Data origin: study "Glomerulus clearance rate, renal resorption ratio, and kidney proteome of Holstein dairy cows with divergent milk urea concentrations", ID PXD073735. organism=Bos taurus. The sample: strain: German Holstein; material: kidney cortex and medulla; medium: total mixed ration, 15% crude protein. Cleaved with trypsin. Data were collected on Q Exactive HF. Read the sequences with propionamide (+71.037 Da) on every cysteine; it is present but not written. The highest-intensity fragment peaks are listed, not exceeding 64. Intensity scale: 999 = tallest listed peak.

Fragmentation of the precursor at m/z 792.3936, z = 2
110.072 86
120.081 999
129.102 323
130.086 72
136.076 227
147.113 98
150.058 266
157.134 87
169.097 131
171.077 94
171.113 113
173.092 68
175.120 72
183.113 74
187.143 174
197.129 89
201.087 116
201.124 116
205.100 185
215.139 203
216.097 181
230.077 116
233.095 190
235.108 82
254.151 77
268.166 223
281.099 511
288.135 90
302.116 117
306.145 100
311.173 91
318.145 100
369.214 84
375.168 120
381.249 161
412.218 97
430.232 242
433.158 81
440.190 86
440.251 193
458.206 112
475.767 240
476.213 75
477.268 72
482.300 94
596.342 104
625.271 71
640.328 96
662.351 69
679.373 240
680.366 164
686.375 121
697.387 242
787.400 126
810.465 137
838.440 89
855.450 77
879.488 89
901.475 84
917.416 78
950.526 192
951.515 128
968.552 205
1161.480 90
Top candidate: LTNTPAVISAFSTMM (secure)
Elemental formula: C69H114N16O22S2
Backbone bonds with an ion: 6 of 14
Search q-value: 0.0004
Source protein: ATP synthase peripheral stalk subunit OSCP, mitochondrial (ATP5PO, P13621)
Residues: 118-132
Observed mass: 1582.773 Da
Matched peaks: F immonium = 120.08; y1+ = 150.06; int(PA) = 169.10; int(AV) = 171.11; int(IS-H2O) = 183.11; a2+ = 187.14; b2-H2O+ = 197.13; int(IS) = 201.12; int(TM-CO) = 205.10; b2+ = 215.14; int(TN) = 216.10; int(TM) = 233.10; int(FS) = 235.11; int(PAV) = 268.17; y2+ = 281.10; int(SAF-H2O) = 288.14; int(SAF) = 306.15; b3-H2O+ = 311.17; int(TPAV) = 369.21; int(PAVI) = 381.25; b4-H2O+ = 412.22; b4+ = 430.23; b7-H2O+ = 679.37; b7-NH3+ = 680.37; b7+ = 697.39; b8+ = 810.47; b9-H2O+ = 879.49; b10-H2O+ = 950.53; b10-NH3+ = 951.52